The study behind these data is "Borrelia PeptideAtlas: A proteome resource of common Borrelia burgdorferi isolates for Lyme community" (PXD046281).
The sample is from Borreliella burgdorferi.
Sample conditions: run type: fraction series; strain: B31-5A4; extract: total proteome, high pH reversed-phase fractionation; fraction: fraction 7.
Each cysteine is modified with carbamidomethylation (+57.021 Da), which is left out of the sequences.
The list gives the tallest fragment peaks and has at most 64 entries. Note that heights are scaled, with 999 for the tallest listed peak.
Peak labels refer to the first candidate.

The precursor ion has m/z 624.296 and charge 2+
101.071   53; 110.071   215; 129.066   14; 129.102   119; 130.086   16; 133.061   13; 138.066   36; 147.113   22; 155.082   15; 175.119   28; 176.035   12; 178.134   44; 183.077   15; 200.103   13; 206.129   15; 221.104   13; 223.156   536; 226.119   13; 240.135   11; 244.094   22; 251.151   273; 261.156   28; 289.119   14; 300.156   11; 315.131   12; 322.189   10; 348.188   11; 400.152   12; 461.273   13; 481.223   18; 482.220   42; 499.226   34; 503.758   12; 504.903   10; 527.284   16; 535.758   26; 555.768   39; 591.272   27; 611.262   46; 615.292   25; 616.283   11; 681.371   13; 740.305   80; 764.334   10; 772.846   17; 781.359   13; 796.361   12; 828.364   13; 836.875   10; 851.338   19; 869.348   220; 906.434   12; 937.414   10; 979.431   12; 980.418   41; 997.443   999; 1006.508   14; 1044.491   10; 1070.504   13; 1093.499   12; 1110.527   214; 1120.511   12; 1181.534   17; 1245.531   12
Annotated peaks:
mz,ion
175.119,y1 +R
322.189,y2 +F
482.220,y3 +C
611.262,y4 +E
740.305,y5 +E
869.348,y6 +E
997.443,y7 +K
499.226,y7^2
1110.527,y8 +I
555.768,y8^2
251.151,b2 +HI
851.338,y6-18
979.431,y7-18
980.418,y7-17
1093.499,y8-17
223.156,a2
615.292,precursor-18^2
110.071,immonium H
Proposed peptide: HIKEEECFR (confidence 0.99)
Formula: C53H82N16O17S | Monoisotopic mass: 1246.5765 Da | Explained intensity: 77% | Cleavages seen: 8 of 8 | Precursor neutral mass: 1246.577 Da | Order not fixed by the main ion series: none